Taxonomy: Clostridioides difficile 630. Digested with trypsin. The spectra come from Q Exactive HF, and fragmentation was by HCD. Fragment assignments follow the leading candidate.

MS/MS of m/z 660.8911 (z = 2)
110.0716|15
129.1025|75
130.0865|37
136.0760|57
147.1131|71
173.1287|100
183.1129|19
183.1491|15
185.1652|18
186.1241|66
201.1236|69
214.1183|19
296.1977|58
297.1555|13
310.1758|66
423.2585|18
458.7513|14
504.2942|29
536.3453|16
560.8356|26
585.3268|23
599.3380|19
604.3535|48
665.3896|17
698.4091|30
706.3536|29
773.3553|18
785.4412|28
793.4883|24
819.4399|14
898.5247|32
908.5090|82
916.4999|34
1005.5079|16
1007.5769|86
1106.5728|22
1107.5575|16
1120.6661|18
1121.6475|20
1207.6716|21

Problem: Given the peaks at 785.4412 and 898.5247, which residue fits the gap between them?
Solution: Delta = 113.0835; match: leucine or isoleucine (L/I) (residue mass 113.0841).

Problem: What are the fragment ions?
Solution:
mz,ion
147.1131,y(1)
310.1758,y(2)
423.2585,y(3)
536.3453,y(4)
665.3896,y(5)
793.4883,y(6)
908.5090,y(7)
1007.5769,y(8)
504.2942,y(8)^2+
1120.6661,y(9)
560.8356,y(9)^2+
604.3535,y(10)^2+
201.1236,b(2)
785.4412,b(7)
898.5247,b(8)
129.1025,y(1)-H2O
130.0865,y(1)-NH3
183.1129,b(2)-H2O
296.1977,b(3)-H2O
173.1287,a(2)
136.0760,imm. Y

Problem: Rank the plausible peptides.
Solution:
  ISIVDKEIIYK (prob. 99%)

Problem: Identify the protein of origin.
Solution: Ethanolamine reactivating factor for ammonia lyase eutBC (eutA, Q187M4), residues 38 to 48.

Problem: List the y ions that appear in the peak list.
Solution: y1, y2, y3, y4, y5, y6, y7, y8, y9 and y10.